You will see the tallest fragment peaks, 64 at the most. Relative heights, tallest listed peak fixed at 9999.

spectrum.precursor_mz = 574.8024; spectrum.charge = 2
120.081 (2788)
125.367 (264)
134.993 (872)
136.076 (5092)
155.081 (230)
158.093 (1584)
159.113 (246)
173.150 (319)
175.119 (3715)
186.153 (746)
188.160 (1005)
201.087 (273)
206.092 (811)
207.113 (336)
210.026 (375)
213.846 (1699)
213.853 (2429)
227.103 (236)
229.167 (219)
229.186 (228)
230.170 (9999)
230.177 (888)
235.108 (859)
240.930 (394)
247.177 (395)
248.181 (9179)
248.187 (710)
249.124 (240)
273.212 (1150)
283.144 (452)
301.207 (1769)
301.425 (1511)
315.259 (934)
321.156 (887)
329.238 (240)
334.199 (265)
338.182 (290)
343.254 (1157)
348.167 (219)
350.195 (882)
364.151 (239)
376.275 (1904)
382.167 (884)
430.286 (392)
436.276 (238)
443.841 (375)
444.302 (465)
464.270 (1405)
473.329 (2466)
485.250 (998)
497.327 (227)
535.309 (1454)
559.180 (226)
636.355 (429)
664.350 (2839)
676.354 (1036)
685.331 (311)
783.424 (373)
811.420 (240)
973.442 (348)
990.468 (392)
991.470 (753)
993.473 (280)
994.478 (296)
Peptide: [TMT6plex]-AYAEFYR - confident, 99%
Modified residues: a TMT 6/10/11-plex tag on the N-terminus | Chemical formula: C52[13C]4H78N11[15N]O14 | Calculated mass: 1147.5865 Da | Organism: Mus musculus | Measured neutral mass: 1147.590 Da | Order taken from the database: none
Matched peaks:
* 120.08 = F immonium
* 136.08 = Y immonium
* 158.09 = y1-NH3
* 175.12 = y1
* 230.17 = tag ion
* 273.21 = a1
* 301.21 = b1
* 321.16 = y2-NH3
* 338.18 = y2
* 364.15 = int YAE
* 436.28 = a2
* 464.27 = b2
* 485.25 = y3
* 535.31 = b3
* 636.36 = a4
* 664.35 = b4
* 685.33 = y5
* 783.42 = a5
* 811.42 = b5

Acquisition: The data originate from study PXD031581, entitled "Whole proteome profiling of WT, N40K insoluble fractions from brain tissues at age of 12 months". The sample was prepared from Mus musculus. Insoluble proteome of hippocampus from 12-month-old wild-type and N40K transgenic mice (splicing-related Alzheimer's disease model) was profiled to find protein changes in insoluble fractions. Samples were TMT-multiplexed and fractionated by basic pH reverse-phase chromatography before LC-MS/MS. Peptides were produced with trypsin as the protease. Measured on Q Exactive HF (HCD).